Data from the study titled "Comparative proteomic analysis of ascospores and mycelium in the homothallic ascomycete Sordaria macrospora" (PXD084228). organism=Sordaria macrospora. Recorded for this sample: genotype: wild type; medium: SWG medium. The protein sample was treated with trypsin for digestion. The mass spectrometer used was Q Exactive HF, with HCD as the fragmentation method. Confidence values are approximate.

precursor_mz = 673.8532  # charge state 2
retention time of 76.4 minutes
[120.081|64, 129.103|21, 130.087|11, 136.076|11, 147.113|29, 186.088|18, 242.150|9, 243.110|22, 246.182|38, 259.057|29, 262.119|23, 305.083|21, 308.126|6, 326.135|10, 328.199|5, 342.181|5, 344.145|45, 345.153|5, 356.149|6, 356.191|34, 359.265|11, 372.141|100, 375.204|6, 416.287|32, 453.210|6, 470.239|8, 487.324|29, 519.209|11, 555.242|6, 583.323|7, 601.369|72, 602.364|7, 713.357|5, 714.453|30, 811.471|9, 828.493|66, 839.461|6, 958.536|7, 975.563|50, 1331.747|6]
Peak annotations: 147.113 (y1); 246.182 (y2); 359.265 (y3); 416.287 (y4); 487.324 (y5); 601.369 (y6); 714.453 (y7); 828.493 (y8); 975.563 (y9); 259.057 (b2); 372.141 (b3); 519.209 (b4); 129.103 (y1-H2O); 130.087 (y1-NH3); 811.471 (y8-NH3); 958.536 (y9-NH3); 344.145 (a3); 186.088 (int(NA)); 242.150 (int(AGI)); 243.110 (int(NAG)); 262.119 (int(FN)); 342.181 (int(NIN)); 356.191 (int(INAG)); 375.204 (int(LFN)); 120.081 (immonium F)
Top candidate: (fo)-DDLFNINAGIVK - 0.90
Formula: C60H95N15O20
Mass error: +3.0 ppm
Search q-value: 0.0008
Neutral mass: 1345.692 Da